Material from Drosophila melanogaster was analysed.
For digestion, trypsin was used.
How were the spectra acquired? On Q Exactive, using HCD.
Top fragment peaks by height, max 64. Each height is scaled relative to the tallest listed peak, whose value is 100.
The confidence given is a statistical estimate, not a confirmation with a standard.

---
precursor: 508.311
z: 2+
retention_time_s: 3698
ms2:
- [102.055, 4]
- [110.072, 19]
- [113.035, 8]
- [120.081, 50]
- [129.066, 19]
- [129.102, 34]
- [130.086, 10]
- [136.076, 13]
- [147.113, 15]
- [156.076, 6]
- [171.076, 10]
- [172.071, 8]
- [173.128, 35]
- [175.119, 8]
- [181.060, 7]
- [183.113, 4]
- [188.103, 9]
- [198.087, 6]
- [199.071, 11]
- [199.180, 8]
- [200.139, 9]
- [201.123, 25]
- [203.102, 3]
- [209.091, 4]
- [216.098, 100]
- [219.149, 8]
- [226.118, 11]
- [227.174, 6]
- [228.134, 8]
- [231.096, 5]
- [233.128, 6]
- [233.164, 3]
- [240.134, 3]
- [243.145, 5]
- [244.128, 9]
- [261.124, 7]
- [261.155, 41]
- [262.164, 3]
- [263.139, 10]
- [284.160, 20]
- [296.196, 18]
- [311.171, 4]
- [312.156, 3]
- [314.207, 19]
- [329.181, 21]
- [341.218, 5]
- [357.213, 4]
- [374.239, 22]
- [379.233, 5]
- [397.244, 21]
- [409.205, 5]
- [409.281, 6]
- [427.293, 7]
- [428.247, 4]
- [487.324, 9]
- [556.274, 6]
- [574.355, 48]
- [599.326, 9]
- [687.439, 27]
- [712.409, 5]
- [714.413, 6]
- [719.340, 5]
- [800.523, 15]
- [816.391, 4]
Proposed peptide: TNLISLLNK (confidence 0.99)
Mods: none | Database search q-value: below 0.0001 | From protein: LD15904p (pzg, Q9VP57) | Residues: 153-161 | Taxon: Drosophila melanogaster | Stretches of unproven order: T1-N2
Fragment matches:
y1	147.113
y2	261.155
y3	374.239
y4	487.324
y5	574.355
y6	687.439
y7	800.523
b2	216.098
b3	329.181
y1-H2O	129.102
y1-NH3	130.086
y2-H2O	243.145
y2-NH3	244.128
y3-NH3	357.213
b2-H2O	198.087
b2-NH3	199.071
b3-H2O	311.171
b3-NH3	312.156
a2	188.103
int(IS-CO)	173.128
int(IS-H2O)	183.113
int(LI-CO)	199.180
int(NL-CO)	200.139
int(IS)	201.123
int(LI)	227.174
int(NL)	228.134
int(LIS-H2O)	296.196
int(LIS)	314.207
int(NLI)	341.218
int(LISL)	427.293
int(NLIS)	428.247